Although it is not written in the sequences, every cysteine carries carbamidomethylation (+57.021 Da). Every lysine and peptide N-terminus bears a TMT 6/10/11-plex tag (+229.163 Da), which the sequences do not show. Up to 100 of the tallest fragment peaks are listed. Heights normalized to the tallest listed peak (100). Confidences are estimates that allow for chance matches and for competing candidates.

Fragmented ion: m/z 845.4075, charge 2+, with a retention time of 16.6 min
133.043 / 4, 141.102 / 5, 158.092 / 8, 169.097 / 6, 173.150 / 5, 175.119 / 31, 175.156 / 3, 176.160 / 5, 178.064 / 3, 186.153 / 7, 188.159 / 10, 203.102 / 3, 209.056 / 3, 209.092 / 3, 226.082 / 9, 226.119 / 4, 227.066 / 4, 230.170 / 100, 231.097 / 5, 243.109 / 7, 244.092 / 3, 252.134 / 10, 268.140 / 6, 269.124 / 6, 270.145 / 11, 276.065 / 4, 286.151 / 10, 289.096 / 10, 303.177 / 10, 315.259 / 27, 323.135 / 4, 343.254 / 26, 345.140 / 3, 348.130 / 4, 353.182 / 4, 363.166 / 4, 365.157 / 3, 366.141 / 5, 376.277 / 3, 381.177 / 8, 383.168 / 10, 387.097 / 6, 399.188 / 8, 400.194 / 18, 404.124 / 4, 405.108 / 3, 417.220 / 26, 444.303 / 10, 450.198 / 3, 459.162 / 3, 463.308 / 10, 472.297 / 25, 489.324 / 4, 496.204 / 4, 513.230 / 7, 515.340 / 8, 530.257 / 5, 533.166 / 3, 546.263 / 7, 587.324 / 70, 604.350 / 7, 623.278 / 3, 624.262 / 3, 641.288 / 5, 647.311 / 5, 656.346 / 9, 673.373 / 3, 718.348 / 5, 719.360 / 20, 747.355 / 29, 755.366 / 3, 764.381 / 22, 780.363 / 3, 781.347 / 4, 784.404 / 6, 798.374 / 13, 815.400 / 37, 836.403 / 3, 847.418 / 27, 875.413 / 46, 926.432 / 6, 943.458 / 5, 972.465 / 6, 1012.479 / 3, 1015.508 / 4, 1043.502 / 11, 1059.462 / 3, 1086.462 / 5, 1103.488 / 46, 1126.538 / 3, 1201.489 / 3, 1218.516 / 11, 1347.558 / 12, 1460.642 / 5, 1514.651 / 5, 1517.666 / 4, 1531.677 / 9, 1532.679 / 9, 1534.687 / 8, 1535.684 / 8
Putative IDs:
- LEDCQPATENQR: high, 99%
Chemical formula: C65[13C]4H113N20[15N]O26S | Monoisotopic mass: 1688.7991 Da | Precursor error: +0.8 ppm | Cleavages seen: 11 of 11 | From protein: Rho GTPase activating protein 23 (Arhgap23, F1M2D4) | Position in protein: 934-945 | Taxon: Rattus norvegicus
Assignments:
175.119: y1
303.177: y2
417.220: y3
546.263: y4
647.311: y5
718.348: y6
815.400: y7
943.458: y8
1103.488: y9
1218.516: y10
1347.558: y11
343.254: b1
472.297: b2
587.324: b3
747.355: b4
875.413: b5
972.465: b6
1043.502: b7
158.092: y1-NH3
286.151: y2-NH3
400.194: y3-NH3
798.374: y7-NH3
926.432: y8-NH3
1086.462: y9-NH3
1201.489: y10-NH3
1126.538: b8-H2O
315.259: a1
444.303: a2
719.360: a4
847.418: a5
1015.508: a7
836.403: precursor-H2O++
141.102: int. PA-CO
169.097: int. PA
203.102: int. TE-CO
226.082: int. EN-H2O
226.119: int. QP
231.097: int. TE
243.109: int. NQ
244.092: int. EN
252.134: int. PAT-H2O
270.145: int. PAT
276.065: int. DC
289.096: int. CQ
345.140: int. TEN
387.097: int. EDC-H2O
399.188: int. PATE
404.124: int. DCQ
405.108: int. EDC
513.230: int. PATEN
533.166: int. EDCQ
641.288: int. PATENQ
133.043: imm(C(cam))
230.170: intact tag

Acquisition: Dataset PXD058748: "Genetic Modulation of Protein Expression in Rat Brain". Sampled organism(s): Rattus norvegicus. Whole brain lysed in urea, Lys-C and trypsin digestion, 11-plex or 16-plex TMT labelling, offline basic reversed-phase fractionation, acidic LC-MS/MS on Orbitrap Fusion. Peptides were produced with trypsin as the protease. Fragmentation: HCD; instrument: Orbitrap Fusion.